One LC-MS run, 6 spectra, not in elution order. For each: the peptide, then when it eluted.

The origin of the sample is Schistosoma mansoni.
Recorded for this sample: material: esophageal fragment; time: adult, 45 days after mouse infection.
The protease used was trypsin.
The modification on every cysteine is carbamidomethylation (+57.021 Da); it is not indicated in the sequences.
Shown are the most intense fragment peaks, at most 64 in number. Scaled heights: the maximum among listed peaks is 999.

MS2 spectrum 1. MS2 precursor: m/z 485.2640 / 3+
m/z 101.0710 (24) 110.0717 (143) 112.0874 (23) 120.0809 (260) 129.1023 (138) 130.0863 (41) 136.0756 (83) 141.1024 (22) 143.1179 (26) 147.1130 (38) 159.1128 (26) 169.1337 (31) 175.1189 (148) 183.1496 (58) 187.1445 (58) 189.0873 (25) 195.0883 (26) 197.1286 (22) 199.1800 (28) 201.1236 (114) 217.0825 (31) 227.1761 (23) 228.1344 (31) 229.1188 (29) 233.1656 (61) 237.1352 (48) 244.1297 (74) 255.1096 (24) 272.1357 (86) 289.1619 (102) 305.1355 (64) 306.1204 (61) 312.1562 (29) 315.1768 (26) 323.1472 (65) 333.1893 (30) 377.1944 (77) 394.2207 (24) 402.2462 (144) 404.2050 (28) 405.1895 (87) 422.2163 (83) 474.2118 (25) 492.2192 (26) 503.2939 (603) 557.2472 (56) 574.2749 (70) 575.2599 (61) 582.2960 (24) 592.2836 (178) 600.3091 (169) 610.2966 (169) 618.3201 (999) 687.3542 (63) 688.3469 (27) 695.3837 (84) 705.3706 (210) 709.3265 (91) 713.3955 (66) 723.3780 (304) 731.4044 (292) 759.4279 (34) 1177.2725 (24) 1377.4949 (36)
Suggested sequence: QGHVSTLIDTLNR, 0.99
Peak annotations:
ion	m/z
a1+	101.0710
immonium H	110.0717
immonium R-NH3	112.0874
y1+	175.1189
internal ST	189.0873
internal GH	195.0883
internal LI-CO	199.1800
internal ID-CO	201.1236
internal DT	217.0825
internal LI	227.1761
internal LN	228.1344
internal ID	229.1188
internal HV	237.1352
y2-NH3+	272.1357
y2+	289.1619
b3-H2O+	305.1355
b3-NH3+	306.1204
b3+	323.1472
a4+	394.2207
y3+	402.2462
b4-H2O+	404.2050
b4-NH3+	405.1895
b4+	422.2163
b5-NH3+	492.2192
y4+	503.2939
a6+	582.2960
b6-H2O+	592.2836
y5-H2O+	600.3091
b6+	610.2966
y5+	618.3201
a7+	695.3837
b7-H2O+	705.3706
y6-H2O+	713.3955
b7+	723.3780
y6+	731.4044
RT: 43.6 min

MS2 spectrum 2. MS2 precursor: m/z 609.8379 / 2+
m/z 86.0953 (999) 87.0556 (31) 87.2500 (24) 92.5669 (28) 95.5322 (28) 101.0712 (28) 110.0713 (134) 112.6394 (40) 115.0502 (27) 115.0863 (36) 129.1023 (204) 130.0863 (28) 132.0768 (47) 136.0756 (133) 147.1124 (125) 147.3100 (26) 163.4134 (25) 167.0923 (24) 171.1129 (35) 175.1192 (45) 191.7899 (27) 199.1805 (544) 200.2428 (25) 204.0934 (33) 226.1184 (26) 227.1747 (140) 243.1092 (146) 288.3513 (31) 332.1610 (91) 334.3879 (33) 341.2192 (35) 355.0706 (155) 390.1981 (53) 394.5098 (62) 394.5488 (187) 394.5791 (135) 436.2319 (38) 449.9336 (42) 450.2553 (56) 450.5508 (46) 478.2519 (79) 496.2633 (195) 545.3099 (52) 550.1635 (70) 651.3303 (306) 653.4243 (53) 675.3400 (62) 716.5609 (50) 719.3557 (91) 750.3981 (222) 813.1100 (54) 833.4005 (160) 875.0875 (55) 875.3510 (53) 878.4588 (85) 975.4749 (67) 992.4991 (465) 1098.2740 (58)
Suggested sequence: LINQVNSTTTK, 0.99
Peak annotations:
ion	m/z
immonium L/I	86.0953
immonium N	87.0556
immonium Q	101.0712
y1-H2O+	129.1023
y1-NH3+	130.0863
y1+	147.1124
a2+	199.1805
b2+	227.1747
internal NQ	243.1092
b3+	341.2192
y4+	450.2553
y6+	651.3303
y7+	750.3981
y8+	878.4588
y9-NH3+	975.4749
y9+	992.4991
RT: 24.3 min

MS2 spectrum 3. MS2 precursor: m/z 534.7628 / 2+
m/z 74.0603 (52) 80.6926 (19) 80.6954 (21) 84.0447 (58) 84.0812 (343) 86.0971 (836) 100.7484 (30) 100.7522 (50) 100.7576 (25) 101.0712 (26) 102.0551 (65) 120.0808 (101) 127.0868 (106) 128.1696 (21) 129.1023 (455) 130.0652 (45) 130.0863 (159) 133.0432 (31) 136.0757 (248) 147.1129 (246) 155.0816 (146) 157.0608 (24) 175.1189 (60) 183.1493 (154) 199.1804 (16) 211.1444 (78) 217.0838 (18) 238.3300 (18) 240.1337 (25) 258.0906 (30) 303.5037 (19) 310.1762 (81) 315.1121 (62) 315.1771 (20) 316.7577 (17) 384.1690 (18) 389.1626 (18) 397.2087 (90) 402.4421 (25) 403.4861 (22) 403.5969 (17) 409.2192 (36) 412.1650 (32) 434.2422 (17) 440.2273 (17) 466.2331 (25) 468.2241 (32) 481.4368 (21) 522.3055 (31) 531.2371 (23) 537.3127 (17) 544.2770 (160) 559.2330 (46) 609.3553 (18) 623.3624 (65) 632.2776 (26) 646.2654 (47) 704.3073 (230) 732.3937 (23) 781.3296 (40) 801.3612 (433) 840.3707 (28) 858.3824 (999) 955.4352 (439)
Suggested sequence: LPGPCFSYK, 0.99
Peak annotations:
ion	m/z
immonium K-NH3	84.0812
immonium L/I	86.0971
immonium F	120.0808
internal PG-CO	127.0868
y1-H2O+	129.1023
y1-NH3+	130.0863
immonium C(cam)	133.0432
immonium Y	136.0757
y1+	147.1129
internal PG	155.0816
a2+	183.1493
b2+	211.1444
internal PC	258.0906
y2+	310.1762
internal GPC	315.1121
y3+	397.2087
internal PGPC	412.1650
y4+	544.2770
internal PGPCF	559.2330
internal PGPCFS	646.2654
y5+	704.3073
y6+	801.3612
y7-H2O+	840.3707
y7+	858.3824
y8+	955.4352
RT: 43.8 min

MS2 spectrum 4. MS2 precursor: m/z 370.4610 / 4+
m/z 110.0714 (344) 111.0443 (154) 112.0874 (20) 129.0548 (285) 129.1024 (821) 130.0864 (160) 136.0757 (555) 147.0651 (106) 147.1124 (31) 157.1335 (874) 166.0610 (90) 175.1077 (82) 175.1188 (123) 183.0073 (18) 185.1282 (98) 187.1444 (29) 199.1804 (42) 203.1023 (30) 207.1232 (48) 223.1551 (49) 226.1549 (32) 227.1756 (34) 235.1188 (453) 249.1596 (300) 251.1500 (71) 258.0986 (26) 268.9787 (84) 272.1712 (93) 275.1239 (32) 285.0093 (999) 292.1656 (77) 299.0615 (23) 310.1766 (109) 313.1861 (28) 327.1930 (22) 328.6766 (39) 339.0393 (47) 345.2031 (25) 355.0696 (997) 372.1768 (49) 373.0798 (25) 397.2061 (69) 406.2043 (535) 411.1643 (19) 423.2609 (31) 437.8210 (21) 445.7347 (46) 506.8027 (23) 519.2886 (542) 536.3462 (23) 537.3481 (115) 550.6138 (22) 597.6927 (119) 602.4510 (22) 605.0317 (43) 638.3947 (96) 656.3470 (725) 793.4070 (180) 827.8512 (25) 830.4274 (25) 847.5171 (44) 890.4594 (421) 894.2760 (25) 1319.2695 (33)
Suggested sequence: AILYKPHHIGSSR, 0.99
Peak annotations:
ion	m/z
immonium H	110.0714
immonium R-NH3	112.0874
immonium Y	136.0757
a2+	157.1335
y1+	175.1188
b2+	185.1282
internal IL-CO	199.1804
internal PH-CO	207.1232
internal HI-CO	223.1551
internal KP	226.1549
internal IL	227.1756
internal PH	235.1188
internal HI	251.1500
internal HH	275.1239
internal YK	292.1656
y6++	328.6766
internal PHH	372.1768
y7++	397.2061
y4+	406.2043
y8++	445.7347
y5+	519.2886
y6+	656.3470
y7+	793.4070
y8+	890.4594
RT: 29.0 min

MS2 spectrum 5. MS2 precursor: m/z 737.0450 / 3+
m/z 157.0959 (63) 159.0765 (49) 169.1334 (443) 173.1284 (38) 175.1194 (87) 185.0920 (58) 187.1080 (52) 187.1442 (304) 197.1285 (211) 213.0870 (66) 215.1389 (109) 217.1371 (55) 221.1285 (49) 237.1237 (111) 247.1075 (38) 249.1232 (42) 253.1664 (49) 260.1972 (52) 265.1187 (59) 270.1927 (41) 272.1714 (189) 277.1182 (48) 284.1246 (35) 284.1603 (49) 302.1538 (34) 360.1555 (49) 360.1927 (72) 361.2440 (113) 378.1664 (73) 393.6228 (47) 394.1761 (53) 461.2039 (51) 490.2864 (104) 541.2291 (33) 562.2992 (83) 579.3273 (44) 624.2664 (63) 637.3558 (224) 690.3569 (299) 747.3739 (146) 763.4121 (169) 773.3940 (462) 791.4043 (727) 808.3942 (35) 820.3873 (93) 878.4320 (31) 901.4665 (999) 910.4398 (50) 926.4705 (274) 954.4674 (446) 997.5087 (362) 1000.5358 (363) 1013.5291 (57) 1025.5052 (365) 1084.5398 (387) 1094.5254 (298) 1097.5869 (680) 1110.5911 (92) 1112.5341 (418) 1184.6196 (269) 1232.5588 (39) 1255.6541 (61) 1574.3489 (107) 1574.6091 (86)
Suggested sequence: IREYQTYASPVYTFETIK, 0.99
Peak annotations:
ion	m/z
internal SP-CO	157.0959
internal AS	159.0765
internal PV-CO	169.1334
internal SP	185.0920
internal TI-CO	187.1442
internal PV	197.1285
internal TI	215.1389
internal TF-CO	221.1285
internal TY-CO	237.1237
internal TY-H2O	247.1075
internal TF	249.1232
b2-NH3+	253.1664
y2+	260.1972
internal TY	265.1187
b2+	270.1927
internal FE	277.1182
internal SPV	284.1603
internal TFE-H2O	360.1555
internal PVY	360.1927
y3+	361.2440
internal TFE	378.1664
y4+	490.2864
internal YTFE	541.2291
b4+	562.2992
y5+	637.3558
b5+	690.3569
a6+	763.4121
b6-H2O+	773.3940
b6+	791.4043
y7+	901.4665
a7+	926.4705
b7+	954.4674
a8+	997.5087
y8+	1000.5358
b8+	1025.5052
a9+	1084.5398
b9-H2O+	1094.5254
y9+	1097.5869
b9+	1112.5341
y10+	1184.6196
y11+	1255.6541
RT: 54.9 min

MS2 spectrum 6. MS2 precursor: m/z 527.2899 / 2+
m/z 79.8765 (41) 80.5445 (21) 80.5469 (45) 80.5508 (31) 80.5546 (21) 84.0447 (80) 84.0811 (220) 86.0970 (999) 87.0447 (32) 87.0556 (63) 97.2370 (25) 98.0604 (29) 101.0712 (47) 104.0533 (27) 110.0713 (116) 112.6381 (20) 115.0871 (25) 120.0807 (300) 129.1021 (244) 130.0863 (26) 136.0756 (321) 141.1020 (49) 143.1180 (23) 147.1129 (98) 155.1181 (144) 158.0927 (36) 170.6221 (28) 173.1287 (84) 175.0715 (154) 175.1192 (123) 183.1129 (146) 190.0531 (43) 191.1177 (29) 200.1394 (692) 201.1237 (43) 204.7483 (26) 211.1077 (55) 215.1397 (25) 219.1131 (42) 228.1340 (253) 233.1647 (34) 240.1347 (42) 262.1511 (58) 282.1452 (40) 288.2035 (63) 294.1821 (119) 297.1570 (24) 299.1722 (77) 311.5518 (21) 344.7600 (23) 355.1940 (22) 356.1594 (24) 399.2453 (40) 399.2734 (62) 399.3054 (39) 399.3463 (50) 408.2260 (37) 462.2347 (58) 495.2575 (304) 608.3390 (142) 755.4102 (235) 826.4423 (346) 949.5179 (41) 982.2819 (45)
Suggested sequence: NLAFISNFK, 0.99
Peak annotations:
ion	m/z
immonium K-NH3	84.0811
immonium L/I	86.0970
a1+	87.0556
immonium F	120.0807
y1-H2O+	129.1021
y1-NH3+	130.0863
y1+	147.1129
internal IS-CO	173.1287
internal IS-H2O	183.1129
internal AF-CO	191.1177
a2+	200.1394
internal IS	201.1237
b2-NH3+	211.1077
internal AF	219.1131
b2+	228.1340
b3-NH3+	282.1452
y2+	294.1821
b3+	299.1722
y3+	408.2260
internal FISN	462.2347
y4+	495.2575
y5+	608.3390
y6+	755.4102
y7+	826.4423
RT: 55.5 min